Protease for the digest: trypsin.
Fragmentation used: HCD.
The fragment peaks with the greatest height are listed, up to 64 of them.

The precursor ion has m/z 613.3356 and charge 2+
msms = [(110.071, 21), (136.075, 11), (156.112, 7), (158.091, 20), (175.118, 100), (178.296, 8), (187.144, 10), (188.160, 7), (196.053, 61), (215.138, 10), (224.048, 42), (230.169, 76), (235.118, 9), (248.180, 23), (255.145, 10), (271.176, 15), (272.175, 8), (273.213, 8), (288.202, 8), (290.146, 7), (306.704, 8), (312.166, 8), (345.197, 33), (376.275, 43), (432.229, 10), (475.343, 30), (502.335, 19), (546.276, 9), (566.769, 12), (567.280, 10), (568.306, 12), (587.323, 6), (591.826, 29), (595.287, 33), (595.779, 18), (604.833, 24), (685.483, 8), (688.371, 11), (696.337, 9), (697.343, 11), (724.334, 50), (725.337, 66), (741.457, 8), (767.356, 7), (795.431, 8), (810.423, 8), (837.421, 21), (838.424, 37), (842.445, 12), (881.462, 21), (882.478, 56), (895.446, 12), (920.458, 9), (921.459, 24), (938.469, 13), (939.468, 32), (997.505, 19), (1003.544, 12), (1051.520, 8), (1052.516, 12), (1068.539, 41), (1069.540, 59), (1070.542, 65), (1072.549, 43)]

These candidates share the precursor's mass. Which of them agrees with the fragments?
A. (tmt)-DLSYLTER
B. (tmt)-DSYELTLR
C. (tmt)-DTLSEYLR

B. Number of matched b and y ions: 3 for A, 10 for B and 5 for C.

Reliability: 99%
Fragment assignments:
immonium Y 136.075
y1-NH3+ 158.091
y1+ 175.118
intact tag 230.169
y2-NH3+ 271.176
y2+ 288.202
b1+ 345.197
b2+ 432.229
y4+ 502.335
b3+ 595.287
a4+ 696.337
b4+ 724.334
b5+ 837.421
y7+ 881.462
b6-H2O+ 920.458
b6+ 938.469